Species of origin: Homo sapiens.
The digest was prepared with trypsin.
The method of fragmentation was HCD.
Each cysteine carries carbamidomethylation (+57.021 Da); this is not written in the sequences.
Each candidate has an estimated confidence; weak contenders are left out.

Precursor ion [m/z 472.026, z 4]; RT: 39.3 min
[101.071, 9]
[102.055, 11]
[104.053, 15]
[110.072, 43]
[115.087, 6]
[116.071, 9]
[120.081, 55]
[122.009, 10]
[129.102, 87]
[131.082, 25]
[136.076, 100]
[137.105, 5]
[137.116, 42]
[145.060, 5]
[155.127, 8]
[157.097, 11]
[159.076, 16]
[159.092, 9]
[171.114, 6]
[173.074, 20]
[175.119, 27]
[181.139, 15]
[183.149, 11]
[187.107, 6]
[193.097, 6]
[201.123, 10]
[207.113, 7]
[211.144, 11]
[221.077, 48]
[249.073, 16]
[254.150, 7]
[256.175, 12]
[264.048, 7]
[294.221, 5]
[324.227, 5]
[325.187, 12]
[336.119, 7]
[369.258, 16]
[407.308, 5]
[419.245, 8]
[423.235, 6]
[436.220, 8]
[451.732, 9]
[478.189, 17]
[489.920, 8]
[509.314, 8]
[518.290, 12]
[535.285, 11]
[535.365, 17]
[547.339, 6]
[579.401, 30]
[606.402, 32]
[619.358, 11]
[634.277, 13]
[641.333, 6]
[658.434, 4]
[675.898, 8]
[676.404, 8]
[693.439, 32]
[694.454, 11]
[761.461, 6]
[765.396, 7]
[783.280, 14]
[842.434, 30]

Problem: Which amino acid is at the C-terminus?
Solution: Arginine, R.

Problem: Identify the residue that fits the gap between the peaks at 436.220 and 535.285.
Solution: With a residue mass of 99.068, valine (V) matches the gap of 99.065.

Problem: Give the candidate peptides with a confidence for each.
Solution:
  SGKYVLGYKQTLKMIR (99%)

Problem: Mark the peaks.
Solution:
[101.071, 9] Imm-Q
[102.055, 11] ?
[104.053, 15] Imm-M
[110.072, 43] ?
[115.087, 6] ?
[116.071, 9] ?
[120.081, 55] ?
[122.009, 10] ?
[129.102, 87] ?
[131.082, 25] ?
[136.076, 100] Imm-Y
[137.105, 5] ?
[137.116, 42] ?
[145.060, 5] b2
[155.127, 8] ?
[157.097, 11] ?
[159.076, 16] ?
[159.092, 9] ?
[171.114, 6] ?
[173.074, 20] ?
[175.119, 27] y1
[181.139, 15] ?
[183.149, 11] ?
[187.107, 6] ?
[193.097, 6] ?
[201.123, 10] ?
[207.113, 7] ?
[211.144, 11] ?
[221.077, 48] ?
[249.073, 16] ?
[254.150, 7] ?
[256.175, 12] ?
[264.048, 7] ?
[294.221, 5] ?
[324.227, 5] ?
[325.187, 12] ?
[336.119, 7] ?
[369.258, 16] ?
[407.308, 5] ?
[419.245, 8] y3
[423.235, 6] ?
[436.220, 8] b4
[451.732, 9] ?
[478.189, 17] ?
[489.920, 8] ?
[509.314, 8] y8^2
[518.290, 12] ?
[535.285, 11] b5
[535.365, 17] ?
[547.339, 6] y4
[579.401, 30] ?
[606.402, 32] ?
[619.358, 11] y10^2
[634.277, 13] ?
[641.333, 6] ?
[658.434, 4] ?
[675.898, 8] y11^2
[676.404, 8] y11^2 iso1
[693.439, 32] ?
[694.454, 11] ?
[761.461, 6] y6
[765.396, 7] ?
[783.280, 14] ?
[842.434, 30] ?

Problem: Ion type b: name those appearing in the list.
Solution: b2, b4 and b5.

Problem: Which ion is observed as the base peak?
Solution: Assignment for m/z 136.076: Imm-Y, i.e. the immonium ion of tyrosine.

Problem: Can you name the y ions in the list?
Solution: y1, y3, y4, y6, y8, y10 and y11.

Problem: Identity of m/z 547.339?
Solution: m/z 547.339 corresponds to y4, i.e. the last 4 residues (KMIR), charge 1+.